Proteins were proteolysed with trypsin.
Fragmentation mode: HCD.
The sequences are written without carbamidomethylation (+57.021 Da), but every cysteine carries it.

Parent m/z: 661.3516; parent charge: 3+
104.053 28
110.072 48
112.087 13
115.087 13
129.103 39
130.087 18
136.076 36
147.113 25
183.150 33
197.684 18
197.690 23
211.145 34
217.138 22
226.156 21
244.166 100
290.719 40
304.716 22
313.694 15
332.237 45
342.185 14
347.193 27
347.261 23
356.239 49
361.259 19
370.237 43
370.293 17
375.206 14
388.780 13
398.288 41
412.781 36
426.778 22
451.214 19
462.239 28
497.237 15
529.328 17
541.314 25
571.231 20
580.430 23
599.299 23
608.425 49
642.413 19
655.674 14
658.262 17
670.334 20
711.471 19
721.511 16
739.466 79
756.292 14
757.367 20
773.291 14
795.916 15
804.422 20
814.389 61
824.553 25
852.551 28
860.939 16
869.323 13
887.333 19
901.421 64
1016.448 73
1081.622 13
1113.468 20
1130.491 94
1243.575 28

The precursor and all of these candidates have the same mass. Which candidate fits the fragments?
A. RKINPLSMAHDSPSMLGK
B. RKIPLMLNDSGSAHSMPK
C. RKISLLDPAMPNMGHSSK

Option B, RKIPLMLNDSGSAHSMPK. b and y ions matched: 2 for A, 23 for B and 2 for C.

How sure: confident
Peak assignments:
104.05	immonium M
110.07	immonium H
112.09	immonium R-NH3
129.10	y1-H2O
130.09	y1-NH3
147.11	y1
183.15	IP-CO internal
211.15	IP internal
226.16	y2-H2O
244.17	y2
304.72	b5^2
342.19	PLM internal
370.24	b6^2
370.29	a3
375.21	y3
398.29	b3
426.78	b7^2
451.21	y9^2
462.24	y4
541.31	b9^2
580.43	a5
599.30	y5
608.43	b5
655.67	prec-NH3^3
670.33	y6
711.47	a6
739.47	b6
757.37	y7
804.42	b15^2
814.39	y8
824.55	a7
852.55	b7
860.94	b16-H2O^2
901.42	y9
1016.45	y10
1081.62	b9
1113.47	y11-NH3
1130.49	y11
1243.58	y12